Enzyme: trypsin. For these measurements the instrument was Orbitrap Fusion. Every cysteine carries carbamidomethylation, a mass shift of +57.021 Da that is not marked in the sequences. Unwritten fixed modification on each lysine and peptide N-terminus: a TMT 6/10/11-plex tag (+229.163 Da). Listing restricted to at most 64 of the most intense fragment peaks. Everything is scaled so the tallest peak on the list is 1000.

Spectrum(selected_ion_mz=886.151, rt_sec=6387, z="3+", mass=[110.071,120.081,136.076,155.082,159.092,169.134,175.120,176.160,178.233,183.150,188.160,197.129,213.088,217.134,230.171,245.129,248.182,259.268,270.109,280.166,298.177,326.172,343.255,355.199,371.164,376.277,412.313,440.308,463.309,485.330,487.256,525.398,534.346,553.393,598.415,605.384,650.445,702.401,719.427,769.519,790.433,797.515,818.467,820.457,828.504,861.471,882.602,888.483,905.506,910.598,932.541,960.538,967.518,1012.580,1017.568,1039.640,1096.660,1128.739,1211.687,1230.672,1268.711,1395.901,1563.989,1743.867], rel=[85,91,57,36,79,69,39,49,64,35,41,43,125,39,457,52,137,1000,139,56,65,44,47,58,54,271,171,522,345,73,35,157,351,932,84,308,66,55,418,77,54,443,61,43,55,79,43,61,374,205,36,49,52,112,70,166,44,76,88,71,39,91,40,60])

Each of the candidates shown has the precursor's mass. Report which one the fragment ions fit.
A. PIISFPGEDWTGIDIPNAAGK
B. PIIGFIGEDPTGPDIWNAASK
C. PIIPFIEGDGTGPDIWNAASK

Choose C, PIIPFIEGDGTGPDIWNAASK.

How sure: confident
Peak identities: {"Imm-F": 120.081, "internal-GP": 155.082, "Imm-W": 159.092, "internal-PD": 213.088, "internal-PF-CO": 217.134, "tag ion": 230.171, "internal-PF": 245.129, "internal-GPD": 270.109, "internal-PDI": 326.172, "y1": 376.277, "a2": 412.313, "b2": 440.308, "y2": 463.309, "internal-PFIE": 487.256, "a3": 525.398, "y3": 534.346, "b3": 553.393, "y4": 605.384, "b4": 650.445, "y5-NH3": 702.401, "y5": 719.427, "a5": 769.519, "b5": 797.515, "a6": 882.602, "y6-NH3": 888.483, "y6": 905.506, "b6": 910.598, "b7": 1039.640, "b8": 1096.660, "b9": 1211.687, "y9": 1230.672, "b10": 1268.711}